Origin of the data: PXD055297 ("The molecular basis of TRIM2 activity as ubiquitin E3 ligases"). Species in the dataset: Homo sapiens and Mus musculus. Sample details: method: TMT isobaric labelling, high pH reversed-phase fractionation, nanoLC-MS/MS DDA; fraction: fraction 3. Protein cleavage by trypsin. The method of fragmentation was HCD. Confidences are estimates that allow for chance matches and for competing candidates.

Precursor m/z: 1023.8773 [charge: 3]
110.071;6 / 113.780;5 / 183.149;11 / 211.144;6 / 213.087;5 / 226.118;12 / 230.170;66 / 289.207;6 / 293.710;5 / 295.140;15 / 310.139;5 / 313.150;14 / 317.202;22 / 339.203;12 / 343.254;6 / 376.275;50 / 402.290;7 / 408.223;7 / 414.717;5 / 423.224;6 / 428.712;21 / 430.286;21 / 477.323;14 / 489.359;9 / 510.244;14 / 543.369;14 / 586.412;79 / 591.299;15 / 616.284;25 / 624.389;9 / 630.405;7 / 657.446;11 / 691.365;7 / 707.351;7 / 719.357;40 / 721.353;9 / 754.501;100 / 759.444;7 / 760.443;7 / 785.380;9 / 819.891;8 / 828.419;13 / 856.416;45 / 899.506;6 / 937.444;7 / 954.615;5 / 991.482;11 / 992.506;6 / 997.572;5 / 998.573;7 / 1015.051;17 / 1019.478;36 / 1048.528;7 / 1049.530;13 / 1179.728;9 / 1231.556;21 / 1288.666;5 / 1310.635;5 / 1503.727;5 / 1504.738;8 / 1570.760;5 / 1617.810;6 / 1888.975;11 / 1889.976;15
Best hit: [+229.1629]-MTEQHYPDPIQSFSPQSIPAPLK[+229.1629]
Confidence: high
Modifications: a TMT 6/10/11-plex tag on the N-terminus and a TMT 6/10/11-plex tag on K23; Monoisotopic mass: 3068.6047 Da; Intensity explained: 72%; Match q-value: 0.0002; Source protein: Phosphoribosylformylglycinamidine synthase (Pfas, Q5SUR0); Protein positions: 149-171; Protein's organism: Mus musculus; Order taken from the database: M1-E3, P7-D8, P9-I10, S12-S14, P15-Q16, S17-I18
Marked peaks:
mz,ion
110.071,imm H
183.149,PI-CO internal
211.144,PI internal
213.087,PD internal
226.118,PQ internal
230.170,intact tag
293.710,y3++
295.140,SPQ-H2O internal
310.139,PDP internal
313.150,SPQ internal
339.203,PIQ internal
376.275,y1
423.224,PDPI internal
428.712,b5++
489.359,y2
510.244,b6++
586.412,y3
591.299,b3
616.284,b8++
657.446,y4
691.365,a4
719.357,b4
721.353,b10++
754.501,y5
785.380,b11++
819.891,b12-H2O++
828.419,a5
856.416,b5
954.615,y7
991.482,a6
1019.478,b6
1179.728,y9
1231.556,b8